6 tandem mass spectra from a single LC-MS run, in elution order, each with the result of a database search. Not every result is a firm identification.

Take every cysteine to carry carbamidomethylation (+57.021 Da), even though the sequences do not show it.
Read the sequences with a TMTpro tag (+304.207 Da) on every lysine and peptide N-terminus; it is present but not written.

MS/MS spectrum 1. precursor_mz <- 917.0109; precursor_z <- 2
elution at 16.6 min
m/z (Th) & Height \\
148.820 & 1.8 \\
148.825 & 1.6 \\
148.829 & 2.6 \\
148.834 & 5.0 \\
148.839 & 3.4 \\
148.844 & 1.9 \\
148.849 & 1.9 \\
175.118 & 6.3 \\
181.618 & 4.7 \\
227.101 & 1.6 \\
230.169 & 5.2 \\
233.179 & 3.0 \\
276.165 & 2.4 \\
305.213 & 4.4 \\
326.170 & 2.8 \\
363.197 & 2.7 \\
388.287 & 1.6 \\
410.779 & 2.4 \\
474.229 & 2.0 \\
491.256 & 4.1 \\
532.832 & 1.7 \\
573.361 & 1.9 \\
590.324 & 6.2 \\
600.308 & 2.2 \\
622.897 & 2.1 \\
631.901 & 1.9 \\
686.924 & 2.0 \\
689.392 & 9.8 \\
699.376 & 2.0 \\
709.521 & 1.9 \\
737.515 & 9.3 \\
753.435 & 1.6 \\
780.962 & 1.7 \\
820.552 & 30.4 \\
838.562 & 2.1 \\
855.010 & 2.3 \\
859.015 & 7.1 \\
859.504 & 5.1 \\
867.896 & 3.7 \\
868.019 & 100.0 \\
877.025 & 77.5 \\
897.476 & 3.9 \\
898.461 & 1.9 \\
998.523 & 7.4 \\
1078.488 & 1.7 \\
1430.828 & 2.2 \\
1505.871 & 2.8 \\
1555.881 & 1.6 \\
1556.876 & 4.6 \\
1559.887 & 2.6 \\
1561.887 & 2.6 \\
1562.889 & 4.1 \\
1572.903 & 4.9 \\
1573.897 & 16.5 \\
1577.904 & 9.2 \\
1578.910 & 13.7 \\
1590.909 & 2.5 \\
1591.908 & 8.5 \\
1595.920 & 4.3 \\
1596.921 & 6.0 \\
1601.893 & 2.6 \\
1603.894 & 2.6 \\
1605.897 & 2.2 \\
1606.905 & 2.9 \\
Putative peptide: KT(+79.97)PEVVQSTR
Estimated confidence: 99%
Close rivals: none in contention
Elemental formula: C64[13C]14H136N17[15N]4O26P; Mass error: +1.0 ppm; Neutral mass: 1832.007 Da; Residues whose order the peaks leave open: T2-E4
Ions assigned: y1 (175.118); y2 (276.165); y3 (363.197); y4 (491.256); y5 (590.324); y6 (689.392); b1 (737.515); y4-NH3 (474.229); y8-H2O (897.476); y8-NH3 (898.461); y9-H3PO4 (998.523); y9-H2O (1078.488); b2-H3PO4 (820.552); b5-H3PO4²⁺ (573.361); b6-H3PO4²⁺ (622.897); b7-H3PO4²⁺ (686.924); b9-H3PO4²⁺ (780.962); a1 (709.521); parent-H3PO4²⁺ (868.019); int. PE (227.101); int. PEV (326.170); tag ion (305.213)

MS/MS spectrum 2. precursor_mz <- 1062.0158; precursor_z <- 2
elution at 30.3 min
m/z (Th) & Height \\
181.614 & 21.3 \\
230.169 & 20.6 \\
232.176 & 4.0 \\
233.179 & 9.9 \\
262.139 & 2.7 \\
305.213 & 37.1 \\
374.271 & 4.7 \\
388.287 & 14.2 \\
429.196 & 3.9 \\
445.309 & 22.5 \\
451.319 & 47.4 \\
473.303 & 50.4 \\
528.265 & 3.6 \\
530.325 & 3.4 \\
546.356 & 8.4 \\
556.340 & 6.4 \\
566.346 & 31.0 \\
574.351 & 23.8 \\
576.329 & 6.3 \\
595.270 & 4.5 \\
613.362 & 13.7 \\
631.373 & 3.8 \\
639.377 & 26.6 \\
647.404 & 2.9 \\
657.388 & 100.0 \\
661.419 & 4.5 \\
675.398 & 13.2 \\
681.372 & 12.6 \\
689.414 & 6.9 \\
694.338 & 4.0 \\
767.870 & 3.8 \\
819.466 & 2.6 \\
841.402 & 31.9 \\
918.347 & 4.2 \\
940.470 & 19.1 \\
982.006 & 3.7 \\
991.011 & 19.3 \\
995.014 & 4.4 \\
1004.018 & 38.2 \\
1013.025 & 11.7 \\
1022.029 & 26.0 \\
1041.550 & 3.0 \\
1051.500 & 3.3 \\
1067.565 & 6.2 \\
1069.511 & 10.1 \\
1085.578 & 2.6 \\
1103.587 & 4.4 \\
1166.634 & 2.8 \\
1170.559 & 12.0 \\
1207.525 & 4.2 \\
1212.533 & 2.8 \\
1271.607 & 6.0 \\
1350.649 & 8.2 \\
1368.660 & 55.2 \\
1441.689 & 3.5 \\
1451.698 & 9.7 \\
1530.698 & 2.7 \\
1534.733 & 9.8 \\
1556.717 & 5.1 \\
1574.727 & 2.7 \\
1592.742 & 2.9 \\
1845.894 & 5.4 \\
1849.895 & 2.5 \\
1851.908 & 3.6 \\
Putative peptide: PATT(+79.97)PTTEVCDDK
Estimated confidence: 98%
Close rivals: none in contention
Elemental formula: C74[13C]14H146N17[15N]4O34PS; Mass error: +0.9 ppm; Neutral mass: 2122.017 Da; Residues whose order the peaks leave open: P1-A2
Ions assigned: y1 (451.319); y2 (566.346); y3 (681.372); y4 (841.402); y5 (940.470); y6 (1069.511); y7 (1170.559); y8 (1271.607); y9 (1368.660); b2 (473.303); b3 (574.351); y6-H2O (1051.500); y9-H2O (1350.649); y10-H3PO4 (1451.698); b3-H2O (556.340); b4-H3PO4 (657.388); b8-H3PO4 (1085.578); b12-H3PO4 (1574.727); a1 (374.271); a2 (445.309); a3 (546.356); parent-H3PO4²⁺ (1013.025); int. PTTE (429.196); int. PTTEV (528.265); tag ion (305.213)

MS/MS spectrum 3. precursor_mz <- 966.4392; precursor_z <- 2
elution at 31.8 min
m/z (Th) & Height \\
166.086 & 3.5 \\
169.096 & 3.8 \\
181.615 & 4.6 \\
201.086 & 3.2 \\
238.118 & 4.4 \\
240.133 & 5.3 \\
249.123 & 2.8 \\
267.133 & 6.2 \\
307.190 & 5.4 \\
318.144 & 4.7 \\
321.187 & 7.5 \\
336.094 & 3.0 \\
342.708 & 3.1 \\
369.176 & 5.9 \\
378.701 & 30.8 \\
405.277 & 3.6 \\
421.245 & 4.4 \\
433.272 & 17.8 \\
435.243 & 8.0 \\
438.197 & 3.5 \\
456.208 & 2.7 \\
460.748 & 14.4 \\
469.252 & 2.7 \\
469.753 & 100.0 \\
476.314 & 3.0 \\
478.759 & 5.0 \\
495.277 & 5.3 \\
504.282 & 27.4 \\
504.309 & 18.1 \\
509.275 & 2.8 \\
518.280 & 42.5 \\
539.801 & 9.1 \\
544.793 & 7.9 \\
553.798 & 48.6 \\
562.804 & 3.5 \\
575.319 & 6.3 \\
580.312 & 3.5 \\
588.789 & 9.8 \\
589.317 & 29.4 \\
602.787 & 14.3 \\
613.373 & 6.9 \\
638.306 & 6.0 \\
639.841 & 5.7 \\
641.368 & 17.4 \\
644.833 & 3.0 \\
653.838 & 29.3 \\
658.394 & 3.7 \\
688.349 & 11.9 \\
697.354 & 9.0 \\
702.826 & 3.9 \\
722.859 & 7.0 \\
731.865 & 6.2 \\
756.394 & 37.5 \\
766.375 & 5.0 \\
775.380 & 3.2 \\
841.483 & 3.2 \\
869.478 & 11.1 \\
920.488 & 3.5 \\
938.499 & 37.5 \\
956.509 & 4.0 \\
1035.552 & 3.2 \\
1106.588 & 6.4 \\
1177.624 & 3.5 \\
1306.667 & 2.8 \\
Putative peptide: QAHDLS(+79.97)PAAESSSTF
Estimated confidence: 99%
Close rivals: none in contention
Elemental formula: C73[13C]7H124N19[15N]2O32P; Mass error: +0.2 ppm; Neutral mass: 1930.864 Da; Specificity: one end was not made by the enzyme; Residues whose order the peaks leave open: S6-A8
Ions assigned: y1 (166.086); y2 (267.133); b1 (433.272); b2 (504.309); b3 (641.368); b4 (756.394); b5 (869.478); b8²⁺ (602.787); b9²⁺ (638.306); b10²⁺ (702.826); y2-H2O (249.123); b6-H3PO4 (938.499); b7-H3PO4 (1035.552); b7-H3PO4²⁺ (518.280); b8-H3PO4 (1106.588); b8-H3PO4²⁺ (553.798); b9-H3PO4 (1177.624); b9-H3PO4²⁺ (589.317); b10-H3PO4 (1306.667); b10-H3PO4²⁺ (653.838); b11-H3PO4²⁺ (697.354); a1 (405.277); a2 (476.314); a3 (613.373); a5 (841.483); int. PA (169.096); int. AE (201.086); int. PAA (240.133); int. S(+79.97)PA (336.094); int. PAAE (369.176); int. PAAES (456.208)

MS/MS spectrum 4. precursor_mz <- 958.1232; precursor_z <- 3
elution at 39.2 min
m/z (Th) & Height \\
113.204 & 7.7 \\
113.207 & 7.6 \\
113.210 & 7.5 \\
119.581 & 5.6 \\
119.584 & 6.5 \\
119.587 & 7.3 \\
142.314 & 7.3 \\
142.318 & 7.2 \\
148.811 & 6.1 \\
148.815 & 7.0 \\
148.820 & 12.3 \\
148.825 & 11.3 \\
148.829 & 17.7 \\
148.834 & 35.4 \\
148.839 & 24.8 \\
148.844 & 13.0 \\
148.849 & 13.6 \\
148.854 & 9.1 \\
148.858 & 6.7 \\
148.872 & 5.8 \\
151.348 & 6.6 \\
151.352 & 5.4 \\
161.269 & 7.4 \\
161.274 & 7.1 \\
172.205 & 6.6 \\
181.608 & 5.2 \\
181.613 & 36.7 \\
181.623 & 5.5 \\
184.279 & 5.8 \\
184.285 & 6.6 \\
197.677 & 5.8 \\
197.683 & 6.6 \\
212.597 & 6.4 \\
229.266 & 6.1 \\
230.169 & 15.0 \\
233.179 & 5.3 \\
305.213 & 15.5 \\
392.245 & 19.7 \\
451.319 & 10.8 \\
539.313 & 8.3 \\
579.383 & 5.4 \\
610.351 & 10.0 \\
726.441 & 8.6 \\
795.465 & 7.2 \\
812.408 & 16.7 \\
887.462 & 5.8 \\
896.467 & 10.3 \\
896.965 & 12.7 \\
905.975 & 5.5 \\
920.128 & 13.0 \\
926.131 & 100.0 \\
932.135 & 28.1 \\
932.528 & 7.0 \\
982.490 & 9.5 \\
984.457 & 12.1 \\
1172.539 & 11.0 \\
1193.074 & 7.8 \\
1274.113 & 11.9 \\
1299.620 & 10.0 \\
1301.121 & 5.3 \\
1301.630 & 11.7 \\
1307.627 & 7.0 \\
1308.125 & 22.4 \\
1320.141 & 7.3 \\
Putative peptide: SFASDGDSGTCSPLRHS(+79.97)FQK
Estimated confidence: 75%
Close rivals: SFASDGDSGTCS(+79.97)PLRHSFQK, probability 5%
Localization is not certain.
Neutral mass: 2871.348 Da
Ions assigned (best match): y1 (451.319); y2 (579.383); y3 (726.441); b1 (392.245); b2 (539.313); b3 (610.351); b5 (812.408); b7 (984.457); y4-H3PO4 (795.465); y5-H3PO4 (932.528); tag ion (305.213)

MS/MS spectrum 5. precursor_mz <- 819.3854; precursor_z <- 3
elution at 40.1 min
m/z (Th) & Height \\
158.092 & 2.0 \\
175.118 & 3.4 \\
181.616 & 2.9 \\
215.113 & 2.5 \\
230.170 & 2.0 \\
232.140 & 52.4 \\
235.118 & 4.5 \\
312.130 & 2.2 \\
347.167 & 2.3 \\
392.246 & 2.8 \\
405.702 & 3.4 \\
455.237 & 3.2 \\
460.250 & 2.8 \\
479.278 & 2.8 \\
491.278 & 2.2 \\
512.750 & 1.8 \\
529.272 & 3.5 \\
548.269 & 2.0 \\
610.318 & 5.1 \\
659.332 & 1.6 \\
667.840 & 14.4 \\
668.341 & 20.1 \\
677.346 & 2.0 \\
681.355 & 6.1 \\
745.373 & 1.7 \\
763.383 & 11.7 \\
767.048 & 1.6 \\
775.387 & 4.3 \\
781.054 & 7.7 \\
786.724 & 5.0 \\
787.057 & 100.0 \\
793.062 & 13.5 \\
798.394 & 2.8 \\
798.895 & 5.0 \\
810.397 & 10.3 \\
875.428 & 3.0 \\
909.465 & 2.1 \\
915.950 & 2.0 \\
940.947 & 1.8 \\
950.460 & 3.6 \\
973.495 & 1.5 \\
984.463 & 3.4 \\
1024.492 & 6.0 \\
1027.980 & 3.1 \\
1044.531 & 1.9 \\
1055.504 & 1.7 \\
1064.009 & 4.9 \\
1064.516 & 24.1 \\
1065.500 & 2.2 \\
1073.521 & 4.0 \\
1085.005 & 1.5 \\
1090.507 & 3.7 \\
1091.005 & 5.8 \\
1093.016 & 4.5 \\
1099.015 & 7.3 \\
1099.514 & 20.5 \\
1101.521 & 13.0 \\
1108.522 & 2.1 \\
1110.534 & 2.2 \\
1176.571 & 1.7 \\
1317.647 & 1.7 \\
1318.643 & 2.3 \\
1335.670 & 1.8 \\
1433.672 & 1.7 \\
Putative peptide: SSMAEVDAAMAARPHS(+79.97)IDGR
Estimated confidence: 99%
Close rivals: none in contention
Elemental formula: C91[13C]7H164N29[15N]2O36PS2; Mass error: +1.4 ppm; Neutral mass: 2455.134 Da; Specificity: one end was not made by the enzyme; Residues whose order the peaks leave open: A8-R13, P14-S16
Ions assigned: y1 (175.118); y2 (232.140); y3 (347.167); y4 (460.250); b1 (392.246); b2 (479.278); b3 (610.318); b4 (681.355); b5 (810.397); b6 (909.465); b7 (1024.492); b13²⁺ (798.394); y1-NH3 (158.092); y2-NH3 (215.113); y5-H3PO4 (529.272); y7-H3PO4 (763.383); y13-H3PO4²⁺ (667.840); b18-H3PO4²⁺ (1064.009); parent-H3PO4³⁺ (786.724); y13-H3PO4²⁺ iso1 (668.341); b13²⁺ iso1 (798.895)

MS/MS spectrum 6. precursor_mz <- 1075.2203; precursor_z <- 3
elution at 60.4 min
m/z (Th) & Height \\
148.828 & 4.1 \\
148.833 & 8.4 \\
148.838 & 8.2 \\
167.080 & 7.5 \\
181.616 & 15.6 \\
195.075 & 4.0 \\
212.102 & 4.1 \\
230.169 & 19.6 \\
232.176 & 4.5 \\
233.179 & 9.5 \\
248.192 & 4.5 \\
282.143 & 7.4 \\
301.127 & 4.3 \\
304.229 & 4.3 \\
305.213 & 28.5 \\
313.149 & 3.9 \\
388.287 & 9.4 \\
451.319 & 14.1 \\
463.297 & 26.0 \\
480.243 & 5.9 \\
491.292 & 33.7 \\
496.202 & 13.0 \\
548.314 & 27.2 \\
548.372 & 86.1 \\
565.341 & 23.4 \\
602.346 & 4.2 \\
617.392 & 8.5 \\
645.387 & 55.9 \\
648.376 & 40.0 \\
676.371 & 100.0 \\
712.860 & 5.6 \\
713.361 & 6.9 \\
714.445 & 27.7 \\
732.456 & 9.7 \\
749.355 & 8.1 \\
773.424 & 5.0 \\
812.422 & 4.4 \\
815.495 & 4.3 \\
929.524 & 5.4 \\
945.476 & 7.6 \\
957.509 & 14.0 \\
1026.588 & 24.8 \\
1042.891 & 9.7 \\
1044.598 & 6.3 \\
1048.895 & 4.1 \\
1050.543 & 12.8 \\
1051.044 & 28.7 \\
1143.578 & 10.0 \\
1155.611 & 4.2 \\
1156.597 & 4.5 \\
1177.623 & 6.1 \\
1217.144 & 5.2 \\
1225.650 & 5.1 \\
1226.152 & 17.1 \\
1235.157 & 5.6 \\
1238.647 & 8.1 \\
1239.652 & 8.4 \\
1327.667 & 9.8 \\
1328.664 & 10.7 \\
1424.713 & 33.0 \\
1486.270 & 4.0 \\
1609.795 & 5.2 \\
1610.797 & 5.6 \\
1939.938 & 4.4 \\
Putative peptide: WGQPPSPTPVPRPPDADPNTPS(+79.97)PK
Estimated confidence: 95%
Close rivals: none in contention
Elemental formula: C130[13C]14H222N33[15N]4O44P; Mass error: +0.9 ppm; Neutral mass: 3222.639 Da; Residues whose order the peaks leave open: P5-S6, P7-T8, P9-D17, P18-T20, P21-S22
Ions assigned: y1 (451.319); y2 (548.372); y4 (812.422); b1 (491.292); b2 (548.314); b3 (676.371); b4 (773.424); b6 (957.509); b8 (1155.611); b17²⁺ (1050.543); y3-H3PO4 (617.392); y4-H3PO4 (714.445); y5-H3PO4 (815.495); y7-H3PO4 (1026.588); y10-H3PO4 (1327.667); y21-H3PO4²⁺ (1225.650); a1 (463.297); a3 (648.376); int. PN (212.102); int. PPS (282.143); int. PNT (313.149); int. PPSPT (480.243); int. PPDAD (496.202); tag ion (305.213); b17²⁺ iso1 (1051.044); y10-H3PO4 iso1 (1328.664)

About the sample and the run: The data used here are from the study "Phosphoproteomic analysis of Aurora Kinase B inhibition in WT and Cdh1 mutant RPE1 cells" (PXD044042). The sample derives from Homo sapiens. Proteins were cut into peptides with trypsin. Recorded with HCD fragmentation (instrument: Orbitrap Eclipse).